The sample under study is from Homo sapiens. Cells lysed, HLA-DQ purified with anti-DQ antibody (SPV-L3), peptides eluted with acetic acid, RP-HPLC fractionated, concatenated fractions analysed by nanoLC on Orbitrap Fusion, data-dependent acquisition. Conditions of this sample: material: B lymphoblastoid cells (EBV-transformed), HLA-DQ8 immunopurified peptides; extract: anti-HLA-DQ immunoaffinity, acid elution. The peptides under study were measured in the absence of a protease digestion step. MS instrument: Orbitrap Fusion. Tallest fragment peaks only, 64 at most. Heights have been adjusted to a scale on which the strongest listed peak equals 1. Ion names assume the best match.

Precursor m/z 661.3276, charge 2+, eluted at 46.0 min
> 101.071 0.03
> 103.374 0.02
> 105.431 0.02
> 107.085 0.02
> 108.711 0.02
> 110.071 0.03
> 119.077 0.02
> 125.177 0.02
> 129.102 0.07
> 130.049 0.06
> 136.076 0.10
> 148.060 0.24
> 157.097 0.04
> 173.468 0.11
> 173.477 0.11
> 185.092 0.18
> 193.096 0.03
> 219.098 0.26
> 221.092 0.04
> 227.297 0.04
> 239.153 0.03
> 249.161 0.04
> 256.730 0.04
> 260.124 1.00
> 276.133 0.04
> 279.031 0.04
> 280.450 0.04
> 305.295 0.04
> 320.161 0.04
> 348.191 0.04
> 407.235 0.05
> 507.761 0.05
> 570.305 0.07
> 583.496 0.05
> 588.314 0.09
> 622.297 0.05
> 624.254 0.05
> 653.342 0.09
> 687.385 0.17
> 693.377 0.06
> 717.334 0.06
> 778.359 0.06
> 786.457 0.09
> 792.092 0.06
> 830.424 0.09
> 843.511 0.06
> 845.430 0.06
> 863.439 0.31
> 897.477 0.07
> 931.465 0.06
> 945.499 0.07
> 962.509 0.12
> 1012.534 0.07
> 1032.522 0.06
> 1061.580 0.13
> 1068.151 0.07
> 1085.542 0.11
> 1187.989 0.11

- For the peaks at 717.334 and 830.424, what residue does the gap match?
  The step is 113.090; leucine or isoleucine (L/I) has residue mass 113.084 and matches it.

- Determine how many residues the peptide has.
  The peptide has 12 residues.

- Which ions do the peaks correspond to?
  148.060 y1
219.098 y2
221.092 b2
320.161 b3
570.305 b5
717.334 b6
830.424 b7
931.465 b8
1032.522 b9
130.049 y1-H2O
653.342 b6-CH4SO
507.761 b9-H2O++
1085.542 b10-H2O
193.096 a2
110.071 imm. H
136.076 imm. Y

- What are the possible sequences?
  GYVLHM[Oxidation]ITTAAE
Est. probability: 0.99

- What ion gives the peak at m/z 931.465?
  For m/z 931.465, the assignment is b8: the first 8 residues (GYVLHMIT), charge 1+.